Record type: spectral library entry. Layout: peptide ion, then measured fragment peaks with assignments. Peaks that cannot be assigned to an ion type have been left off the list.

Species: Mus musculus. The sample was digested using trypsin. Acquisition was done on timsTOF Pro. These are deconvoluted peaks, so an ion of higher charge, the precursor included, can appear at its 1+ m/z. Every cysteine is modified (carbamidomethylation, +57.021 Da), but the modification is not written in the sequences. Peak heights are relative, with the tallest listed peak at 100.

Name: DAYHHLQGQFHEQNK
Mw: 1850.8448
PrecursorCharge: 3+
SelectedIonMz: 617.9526
mz: [1851.852,987.475,970.438,922.424,743.353,737.328,732.335,683.348,655.314,518.247,461.707,328.162]
intensity: [100,5,9,6,6,7,16,23,9,11,5,6]
ion: ["parent","y8","y8-17","b8","y12-17^2+","b6","b12^2+","y11^2+","y5","y4","b8^2+","y5^2+"]
Conf.: 99%

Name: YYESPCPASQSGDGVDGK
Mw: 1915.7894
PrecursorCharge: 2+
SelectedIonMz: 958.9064
mz: [1916.806,1461.639,1374.597,1117.513,968.382,862.391,800.291,795.840,734.332,647.299,543.206,475.247,456.176,327.134,299.139]
intensity: [100,7,16,7,2,2,5,4,2,1,5,1,4,2,2]
ion: ["parent","y15","y14","y12","b8","y9","b6","y16^2+","y8","y7","b4","y5","b3","b2","a2"]
Conf.: 99%

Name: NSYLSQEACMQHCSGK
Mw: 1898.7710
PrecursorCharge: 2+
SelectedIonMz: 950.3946
mz: [1899.782,1785.738,1535.646,1422.569,1312.549,1207.469,1190.452,1007.382,884.352,847.341,805.305,768.328,676.292,588.255,565.264,478.229,451.188,365.140,291.161]
intensity: [100,11,7,3,3,2,4,18,1,13,4,7,8,9,8,5,13,4,5]
ion: ["parent","y15","y13","y12","b11","y10","y10-17","y8","y15-18^2+","y7","b13^2+","y13^2+","b6-17","y5","b5","b4","y4","b3","y3"]
Conf.: 99%